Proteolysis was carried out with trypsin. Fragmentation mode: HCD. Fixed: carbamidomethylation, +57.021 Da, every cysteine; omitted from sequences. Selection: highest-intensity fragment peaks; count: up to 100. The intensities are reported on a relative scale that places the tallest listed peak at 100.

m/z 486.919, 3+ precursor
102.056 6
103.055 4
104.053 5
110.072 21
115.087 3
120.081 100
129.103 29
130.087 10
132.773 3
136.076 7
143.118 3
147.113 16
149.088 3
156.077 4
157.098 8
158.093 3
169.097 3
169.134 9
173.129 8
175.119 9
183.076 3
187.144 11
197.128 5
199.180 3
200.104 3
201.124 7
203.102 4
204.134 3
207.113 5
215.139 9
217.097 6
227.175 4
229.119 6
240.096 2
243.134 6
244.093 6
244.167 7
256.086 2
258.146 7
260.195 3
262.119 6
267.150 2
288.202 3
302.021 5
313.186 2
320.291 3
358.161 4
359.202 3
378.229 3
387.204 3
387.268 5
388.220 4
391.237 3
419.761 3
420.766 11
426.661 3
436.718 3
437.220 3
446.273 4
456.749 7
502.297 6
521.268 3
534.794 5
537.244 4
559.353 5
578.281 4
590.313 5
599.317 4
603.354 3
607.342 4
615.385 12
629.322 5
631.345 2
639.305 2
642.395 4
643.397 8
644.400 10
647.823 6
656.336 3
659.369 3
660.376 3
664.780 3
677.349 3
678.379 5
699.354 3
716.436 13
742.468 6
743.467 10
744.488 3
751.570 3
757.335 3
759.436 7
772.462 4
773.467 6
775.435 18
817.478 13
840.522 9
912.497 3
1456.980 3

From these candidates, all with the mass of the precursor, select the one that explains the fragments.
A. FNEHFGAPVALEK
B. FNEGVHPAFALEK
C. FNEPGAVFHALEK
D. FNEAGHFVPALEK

Result: B, FNEGVHPAFALEK. The matched b and y ions number 6 for A, 11 for B, 5 for C and 5 for D.

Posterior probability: 0.99
Peak annotations: y1 = 147.113; y5 = 607.342; y6 = 678.379; y7 = 775.435; y7 2+ = 388.220; y8 = 912.497; y8 2+ = 456.749; y10 2+ = 534.794; y11 2+ = 599.317; y12 2+ = 656.336; b2 = 262.119; y1-H2O = 129.103; y1-NH3 = 130.087; y2-H2O = 258.146; y5-NH3 = 590.313; y6-H2O = 660.376; int(PAFA) = 387.204; E immonium = 102.056; H immonium = 110.072; F immonium = 120.081